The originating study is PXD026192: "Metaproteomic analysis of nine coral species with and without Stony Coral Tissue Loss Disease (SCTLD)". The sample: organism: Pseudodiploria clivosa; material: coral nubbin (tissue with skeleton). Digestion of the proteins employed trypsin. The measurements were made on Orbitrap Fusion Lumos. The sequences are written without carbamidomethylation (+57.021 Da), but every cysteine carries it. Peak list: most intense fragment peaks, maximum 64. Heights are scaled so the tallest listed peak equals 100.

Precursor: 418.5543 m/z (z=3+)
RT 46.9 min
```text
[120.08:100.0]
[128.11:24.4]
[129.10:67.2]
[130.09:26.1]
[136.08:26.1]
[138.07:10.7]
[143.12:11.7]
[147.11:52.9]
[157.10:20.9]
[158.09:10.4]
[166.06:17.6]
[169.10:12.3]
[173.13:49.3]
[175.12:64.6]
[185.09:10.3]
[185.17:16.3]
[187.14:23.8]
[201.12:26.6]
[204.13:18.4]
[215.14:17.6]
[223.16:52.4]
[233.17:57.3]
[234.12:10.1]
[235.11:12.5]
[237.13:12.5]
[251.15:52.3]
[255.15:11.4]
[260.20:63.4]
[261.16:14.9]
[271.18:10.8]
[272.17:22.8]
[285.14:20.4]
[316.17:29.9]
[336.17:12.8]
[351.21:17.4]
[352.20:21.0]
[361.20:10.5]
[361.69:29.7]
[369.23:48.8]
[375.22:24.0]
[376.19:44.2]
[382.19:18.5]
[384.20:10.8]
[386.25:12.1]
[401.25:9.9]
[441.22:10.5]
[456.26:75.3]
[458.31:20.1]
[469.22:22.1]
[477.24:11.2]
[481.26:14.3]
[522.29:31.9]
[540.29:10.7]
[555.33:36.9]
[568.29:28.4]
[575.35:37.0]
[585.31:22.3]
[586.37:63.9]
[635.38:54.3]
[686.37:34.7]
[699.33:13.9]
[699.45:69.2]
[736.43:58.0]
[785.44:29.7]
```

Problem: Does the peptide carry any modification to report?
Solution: No.

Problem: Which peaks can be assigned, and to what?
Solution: 175.12 is y1, 272.17 is y2, 369.23 is y3, 456.26 is y4, 555.33 is y5, 686.37 is y6, 785.44 is y7, 185.09 is b2, 469.22 is b4, 568.29 is b5, 699.33 is b6, 158.09 is y1-NH3, 255.15 is y2-NH3, 352.20 is y3-NH3, 157.10 is a2, 441.22 is a4, 540.29 is a5, 382.19 is PFH internal, 384.20 is FHV internal, 481.26 is PFHV internal, 120.08 is imm. F

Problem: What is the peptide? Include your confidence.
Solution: SPFHVMVSPPR 99%

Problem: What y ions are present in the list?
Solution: y1, y2, y3, y4, y5, y6 and y7.

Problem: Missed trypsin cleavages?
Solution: Zero.